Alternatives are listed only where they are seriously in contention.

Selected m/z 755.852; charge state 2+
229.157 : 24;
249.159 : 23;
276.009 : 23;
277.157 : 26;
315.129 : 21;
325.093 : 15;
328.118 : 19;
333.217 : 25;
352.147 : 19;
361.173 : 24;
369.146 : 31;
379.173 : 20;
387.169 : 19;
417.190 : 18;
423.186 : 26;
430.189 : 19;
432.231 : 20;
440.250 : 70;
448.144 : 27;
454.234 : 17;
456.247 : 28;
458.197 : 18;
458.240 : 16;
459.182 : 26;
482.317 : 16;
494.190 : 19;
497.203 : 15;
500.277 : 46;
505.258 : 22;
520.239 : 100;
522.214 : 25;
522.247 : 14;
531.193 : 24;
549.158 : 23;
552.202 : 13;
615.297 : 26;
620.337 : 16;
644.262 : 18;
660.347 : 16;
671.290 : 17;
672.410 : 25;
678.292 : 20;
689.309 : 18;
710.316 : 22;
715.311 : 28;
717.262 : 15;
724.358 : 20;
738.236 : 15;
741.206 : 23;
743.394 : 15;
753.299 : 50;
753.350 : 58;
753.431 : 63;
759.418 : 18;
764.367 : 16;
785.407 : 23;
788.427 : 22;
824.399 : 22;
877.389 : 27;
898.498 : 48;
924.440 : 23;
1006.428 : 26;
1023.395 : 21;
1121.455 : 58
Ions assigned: y(3) (423.186) | y(4) (520.239) | y(7) (877.389) | y(8) (1006.428) | y(9) (1121.455) | b(4) (505.258) | y(7)-H2O 2+ (430.189) | a(2) (249.159)
Interpretation: LYLDEDELPEM[Oxidation]K (prob. 0.99)
Formula: C66H103N13O25S
Calculated monoisotopic mass: 1509.6909 Da
Intensity explained: 18%
Observed mass: 1509.689 Da

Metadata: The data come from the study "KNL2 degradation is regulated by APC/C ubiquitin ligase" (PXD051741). The sample originates from Arabidopsis thaliana. Sample details: extract: IgG bead affinity purification, in-gel tryptic digest. Digestion enzyme: trypsin. Instrument used: maXis.